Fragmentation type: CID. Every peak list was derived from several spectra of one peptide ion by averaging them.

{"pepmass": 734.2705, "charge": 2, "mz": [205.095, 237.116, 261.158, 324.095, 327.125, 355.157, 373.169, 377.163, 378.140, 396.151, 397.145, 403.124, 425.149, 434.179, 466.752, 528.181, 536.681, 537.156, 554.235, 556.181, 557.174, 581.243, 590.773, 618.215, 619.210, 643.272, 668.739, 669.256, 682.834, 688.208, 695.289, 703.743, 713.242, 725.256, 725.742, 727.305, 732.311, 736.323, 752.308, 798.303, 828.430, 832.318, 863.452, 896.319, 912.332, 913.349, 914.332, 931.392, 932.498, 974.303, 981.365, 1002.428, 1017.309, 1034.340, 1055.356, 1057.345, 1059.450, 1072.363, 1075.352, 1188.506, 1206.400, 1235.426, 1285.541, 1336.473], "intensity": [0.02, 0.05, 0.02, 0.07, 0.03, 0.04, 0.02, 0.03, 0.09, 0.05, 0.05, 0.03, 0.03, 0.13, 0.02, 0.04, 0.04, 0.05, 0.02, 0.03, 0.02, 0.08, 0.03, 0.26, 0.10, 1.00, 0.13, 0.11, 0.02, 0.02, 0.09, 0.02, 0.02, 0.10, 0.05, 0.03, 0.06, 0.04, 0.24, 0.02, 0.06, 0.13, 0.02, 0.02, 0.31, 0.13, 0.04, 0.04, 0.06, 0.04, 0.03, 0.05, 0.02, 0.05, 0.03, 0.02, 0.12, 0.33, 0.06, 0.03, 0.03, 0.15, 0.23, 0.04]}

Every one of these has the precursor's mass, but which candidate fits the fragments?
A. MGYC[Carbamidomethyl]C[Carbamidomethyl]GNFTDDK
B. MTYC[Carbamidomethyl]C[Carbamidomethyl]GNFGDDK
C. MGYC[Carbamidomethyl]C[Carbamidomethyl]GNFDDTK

B, MTYC[Carbamidomethyl]C[Carbamidomethyl]GNFGDDK. Tally of matched b and y ions: 4 for A, 15 for B and 2 for C.

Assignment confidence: 99%
Annotation: 205.10: a2; 324.10: internal YC[Carbamidomethyl]; 377.16: y3; 378.14: b3-18; 396.15: b3; 434.18: y4; 528.18: a4; 536.68: y9^2+; 556.18: b4; 581.24: y5; 618.22: y10^2+; 668.74: y11^2+; 695.29: y6; 725.26: precursor-18^2+; 725.74: precursor-17^2+; 752.31: y7; 912.33: y8; 913.35: y8 13C; 1017.31: b8-17; 1034.34: b8; 1072.36: y9; 1235.43: y10; 1336.47: y11